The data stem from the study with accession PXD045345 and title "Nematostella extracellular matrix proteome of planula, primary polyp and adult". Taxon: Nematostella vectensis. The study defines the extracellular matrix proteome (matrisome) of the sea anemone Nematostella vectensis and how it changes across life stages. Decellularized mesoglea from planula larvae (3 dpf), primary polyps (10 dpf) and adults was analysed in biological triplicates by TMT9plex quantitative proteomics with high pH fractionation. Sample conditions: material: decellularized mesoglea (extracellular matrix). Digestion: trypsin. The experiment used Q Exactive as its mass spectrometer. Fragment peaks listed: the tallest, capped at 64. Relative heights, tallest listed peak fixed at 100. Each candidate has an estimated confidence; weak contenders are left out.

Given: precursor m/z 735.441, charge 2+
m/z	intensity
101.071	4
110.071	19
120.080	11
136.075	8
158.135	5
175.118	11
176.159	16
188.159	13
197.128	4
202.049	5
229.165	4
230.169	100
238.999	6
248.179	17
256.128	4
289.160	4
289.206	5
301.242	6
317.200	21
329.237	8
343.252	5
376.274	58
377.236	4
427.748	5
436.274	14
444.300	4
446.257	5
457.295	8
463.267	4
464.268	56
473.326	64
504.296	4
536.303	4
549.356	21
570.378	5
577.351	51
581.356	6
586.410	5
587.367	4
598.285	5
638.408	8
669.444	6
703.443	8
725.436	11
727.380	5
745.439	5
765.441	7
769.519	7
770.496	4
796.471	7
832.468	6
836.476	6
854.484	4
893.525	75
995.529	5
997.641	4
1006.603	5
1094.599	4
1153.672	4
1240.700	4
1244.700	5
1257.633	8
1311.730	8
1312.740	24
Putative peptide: [TMT6plex]-SFIPASYVK[TMT6plex]
Estimated confidence: 0.99
Modified residues: a TMT 6/10/11-plex tag on the N-terminus and a TMT 6/10/11-plex tag on K9; Elemental formula: C65[13C]8H114N12[15N]2O17; Theoretical neutral mass: 1468.8695 Da; Matched intensity: 59%; Bonds covered: 8 of 8; Measured neutral mass: 1468.867 Da
Interpreted peaks: 230.169 -> tag ion, 893.525 -> y6+, 376.274 -> y1+, 464.268 -> b2+, 577.351 -> b3+, 549.356 -> a3+, 317.200 -> b1+, 436.274 -> a2+, 725.436 -> y4+, 120.080 -> imm. F, 638.408 -> y3+, 136.075 -> imm. Y, 796.471 -> y5+, 832.468 -> b6+, 745.439 -> b5+, 446.257 -> b2-H2O+, 995.529 -> b7+, 289.206 -> a1+, 1006.603 -> y7+, 1153.672 -> y8+, 1094.599 -> b8+, 256.128 -> PAS internal